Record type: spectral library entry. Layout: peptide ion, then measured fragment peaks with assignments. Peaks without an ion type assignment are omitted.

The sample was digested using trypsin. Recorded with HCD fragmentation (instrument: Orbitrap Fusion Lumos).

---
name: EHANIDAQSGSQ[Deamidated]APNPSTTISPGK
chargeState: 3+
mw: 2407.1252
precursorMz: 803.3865
peak_mz: [129.103, 184.108, 204.135, 212.103, 249.099, 267.109, 301.188, 338.148, 388.220, 434.179, 444.246, 452.189, 547.268, 549.794, 565.275, 602.353, 662.290, 680.301, 703.400, 751.338, 790.432, 879.396, 887.485, 1001.530, 1023.450, 1092.472, 1098.580, 1169.621, 1239.529, 1310.566]
int: [1350, 1304, 1047, 5112, 1085, 1870, 5034, 1122, 4336, 956, 1151, 1381, 1052, 1444, 2034, 1212, 1194, 2532, 1376, 2246, 1111, 3191, 10000, 1566, 1000, 1064, 9868, 1199, 1434, 2795]
label: ["y1-H2O+", "int PN-CO", "y2+", "int PN", "b2-H2O+", "b2+", "y3+", "b3+", "y4+", "b4-H2O+", "y9++", "b4+", "b5-H2O+", "y11++", "b5+", "y6+", "b6-H2O+", "b6+", "y7+", "b7+", "y8+", "b8+", "y9+", "y10+", "b10+", "b11-H2O+", "y11+", "y12+", "b12+", "b13+"]
Assignment confidence: 98%

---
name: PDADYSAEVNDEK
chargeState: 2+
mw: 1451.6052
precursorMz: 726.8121
peak_mz: [129.102, 130.087, 136.076, 147.113, 185.092, 213.087, 258.145, 276.156, 284.125, 399.151, 505.226, 604.291, 891.407, 1054.470]
int: [10000, 3030, 2762, 4060, 3368, 7224, 5796, 4652, 2428, 4867, 2718, 2266, 3982, 2578]
label: ["y1-H2O+", "y1-NH3+", "immonium Y", "y1+", "a2+", "b2+", "y2-H2O+", "y2+", "b3+", "b4+", "y4+", "y5+", "y8+", "y9+"]
Assignment confidence: 99%

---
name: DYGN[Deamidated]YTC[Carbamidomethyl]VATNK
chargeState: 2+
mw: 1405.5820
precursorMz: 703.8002
peak_mz: [129.103, 136.076, 147.113, 251.103, 261.156, 279.098, 336.120, 362.204, 433.241, 451.147, 532.310, 692.344, 793.389, 956.451, 1128.501]
int: [6450, 2573, 564, 10000, 869, 1632, 994, 1501, 1791, 585, 653, 1139, 1818, 1096, 2164]
label: ["y1-H2O+", "immonium Y", "y1+", "a2+", "y2+", "b2+", "b3+", "y3+", "y4+", "b4+", "y5+", "y6+", "y7+", "y8+", "y10+"]
Assignment confidence: 99%